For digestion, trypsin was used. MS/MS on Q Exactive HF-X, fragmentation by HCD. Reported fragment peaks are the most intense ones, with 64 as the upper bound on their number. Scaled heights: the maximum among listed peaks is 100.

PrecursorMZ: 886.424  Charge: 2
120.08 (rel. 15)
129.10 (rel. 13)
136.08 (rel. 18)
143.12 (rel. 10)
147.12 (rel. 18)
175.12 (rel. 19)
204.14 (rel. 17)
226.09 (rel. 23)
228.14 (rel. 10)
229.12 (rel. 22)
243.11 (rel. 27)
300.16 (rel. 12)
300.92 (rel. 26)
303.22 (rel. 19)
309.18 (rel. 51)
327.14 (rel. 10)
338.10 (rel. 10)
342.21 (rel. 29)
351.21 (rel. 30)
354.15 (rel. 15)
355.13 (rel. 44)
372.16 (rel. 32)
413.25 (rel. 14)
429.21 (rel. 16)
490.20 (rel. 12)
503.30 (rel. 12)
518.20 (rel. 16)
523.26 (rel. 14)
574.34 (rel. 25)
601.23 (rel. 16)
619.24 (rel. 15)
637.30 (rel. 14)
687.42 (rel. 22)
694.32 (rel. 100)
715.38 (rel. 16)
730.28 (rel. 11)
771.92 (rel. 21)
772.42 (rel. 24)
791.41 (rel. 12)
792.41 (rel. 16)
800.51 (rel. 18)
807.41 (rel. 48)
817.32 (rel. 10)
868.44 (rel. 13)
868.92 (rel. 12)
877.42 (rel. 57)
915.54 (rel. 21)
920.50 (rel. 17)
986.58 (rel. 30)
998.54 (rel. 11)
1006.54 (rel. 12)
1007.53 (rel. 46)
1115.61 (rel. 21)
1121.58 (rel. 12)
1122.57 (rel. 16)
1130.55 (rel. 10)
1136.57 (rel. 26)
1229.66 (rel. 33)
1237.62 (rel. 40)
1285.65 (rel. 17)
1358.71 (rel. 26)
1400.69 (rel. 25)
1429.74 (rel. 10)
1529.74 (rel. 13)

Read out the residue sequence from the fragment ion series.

Given a precursor m/z of 886.424 and a charge of 2+, the neutral mass equals 1770.833 Da.

Reading from the C-terminal end, the y series starts at water plus a proton (19.018):
y1 147.12: +128.10 = K
y2 204.14: +57.02 = G
y3 351.21: +147.07 = F
y5 523.26: +172.05 = a mass that would fit D + G
y6 637.30: +114.04 = N
y7 694.32: +57.02 = G
y8 807.41: +113.09 = L/I
y9 920.50: +113.09 = L/I
y10 1007.53: +87.03 = S
y11 1136.57: +129.04 = E
y12 1237.62: +101.05 = T
y13 1400.69: +163.07 = Y
y14 1529.74: +129.05 = E
The gap from the last y ion to the whole peptide (MH+) is 242.10, which corresponds to a mass that would fit N + Q

b ladder, read from the N-terminal end, beginning with a proton (1.007):
b2 243.11: +242.10 = a mass that would fit N + Q
b3 372.16: +129.05 = E

These steps get as far as [242.10]EYTESLLGN[172.05]FGK, leaving the gaps open. L stands for leucine or isoleucine, which have the same mass.

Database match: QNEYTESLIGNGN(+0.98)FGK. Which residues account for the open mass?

- QN: calculated 242.102, observed 242.10
- GN(+0.98): calculated 172.048, observed 172.05
The whole peptide comes to 1770.806 Da, against 1770.833 measured.

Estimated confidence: probable, 85%
Next best: QNEYTESLIGN(+0.98)GNFGK | unlikely, 15%
Peaks accounted for (first sequence): 147.12 is y1, 204.14 is y2, 351.21 is y3, 523.26 is y5, 637.30 is y6, 694.32 is y7, 807.41 is y8, 920.50 is y9, 1007.53 is y10, 1136.57 is y11, 1237.62 is y12, 1400.69 is y13, 1529.74 is y14, 243.11 is b2, 372.16 is b3, 129.10 is y1-H2O, 226.09 is b2-NH3, 354.15 is b3-H2O, 355.13 is b3-NH3, 518.20 is b4-NH3, 619.24 is b5-NH3, 877.42 is precursor-H2O++, 120.08 is immonium F, 136.08 is immonium Y